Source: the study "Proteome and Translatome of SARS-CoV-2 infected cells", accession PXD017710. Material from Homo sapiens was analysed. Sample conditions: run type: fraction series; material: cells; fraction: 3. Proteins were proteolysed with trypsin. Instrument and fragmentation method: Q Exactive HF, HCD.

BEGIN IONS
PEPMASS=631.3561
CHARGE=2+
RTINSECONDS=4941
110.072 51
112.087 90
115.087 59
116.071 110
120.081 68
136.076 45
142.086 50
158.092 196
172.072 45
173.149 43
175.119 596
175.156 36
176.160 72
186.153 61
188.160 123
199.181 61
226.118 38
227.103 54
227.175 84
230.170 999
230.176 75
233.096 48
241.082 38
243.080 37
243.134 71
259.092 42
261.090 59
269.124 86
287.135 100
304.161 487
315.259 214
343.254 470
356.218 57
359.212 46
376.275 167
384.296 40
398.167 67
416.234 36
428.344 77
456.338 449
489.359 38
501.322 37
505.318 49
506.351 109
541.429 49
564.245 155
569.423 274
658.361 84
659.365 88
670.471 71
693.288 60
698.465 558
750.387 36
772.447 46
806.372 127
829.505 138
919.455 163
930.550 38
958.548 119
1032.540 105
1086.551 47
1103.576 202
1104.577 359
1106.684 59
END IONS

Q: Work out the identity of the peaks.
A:
ion	m/z
y1 +R	175.119
y2 +Q(+0.98)	304.161
y4 +ME	564.245
y5 +E	693.288
y6 +I	806.372
y7 +L	919.455
b1 +(+229.16)-L	343.254
b2 +L	456.338
b3 +I	569.423
b4 +E	698.465
b5 +M	829.505
b6 +E	958.548
y1-NH3	158.092
y2-NH3	287.135
a1	315.259
a2	428.344
a3	541.429
a4	670.471
a6	930.550
int. LI-CO	199.181
int. LI	227.175
int. EM-CO	233.096
int. EQ(+0.98)-H2O	241.082
int. EM-H2O	243.080
int. IE	243.134
int. EQ(+0.98)	259.092
int. EM	261.090
int. LIE	356.218
imm. R-NH3	112.087
whole tag	230.170

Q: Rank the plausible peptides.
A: (+229.16)-LLIEMEQ(+0.98)R (confidence 99%)